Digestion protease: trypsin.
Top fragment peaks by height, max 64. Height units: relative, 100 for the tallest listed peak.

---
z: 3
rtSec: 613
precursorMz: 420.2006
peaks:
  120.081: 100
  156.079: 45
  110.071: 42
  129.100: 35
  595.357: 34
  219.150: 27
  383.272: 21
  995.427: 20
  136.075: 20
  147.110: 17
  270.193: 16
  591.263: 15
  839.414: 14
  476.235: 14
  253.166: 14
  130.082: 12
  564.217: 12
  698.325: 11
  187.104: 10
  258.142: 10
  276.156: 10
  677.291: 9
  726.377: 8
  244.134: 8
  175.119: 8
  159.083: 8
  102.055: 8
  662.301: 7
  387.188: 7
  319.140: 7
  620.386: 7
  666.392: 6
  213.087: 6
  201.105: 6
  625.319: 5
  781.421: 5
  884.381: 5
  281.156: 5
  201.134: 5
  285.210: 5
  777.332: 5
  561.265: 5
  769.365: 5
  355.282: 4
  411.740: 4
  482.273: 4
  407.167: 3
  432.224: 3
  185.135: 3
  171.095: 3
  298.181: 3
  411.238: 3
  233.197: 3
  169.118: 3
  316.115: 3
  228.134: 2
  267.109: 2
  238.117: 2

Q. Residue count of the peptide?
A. 10 residues in total.

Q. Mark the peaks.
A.
y1 +H: 156.079
y2 +Y: 319.140
y3 +L: 432.224
y6 +AHE: 769.365
y7 +D: 884.381
b5: 561.265
b6 +H: 698.325
y8-NH3: 995.427
a2: 219.150
internal VQ: 228.134
internal HE: 267.109
immonium E: 102.055
immonium H: 110.071
immonium F: 120.081
immonium Y: 136.075

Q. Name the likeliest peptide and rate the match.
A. FVQDAHELYH (99%)

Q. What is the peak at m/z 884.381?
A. The peak at m/z 884.381 is assigned to y7, which represents the last 7 residues (DAHELYH), charge 1+.

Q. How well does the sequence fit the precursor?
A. Error +1.7 ppm vs. calculated m/z 420.1999.

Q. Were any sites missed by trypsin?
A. There are none.

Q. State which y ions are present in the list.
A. y1, y2, y3, y6 and y7.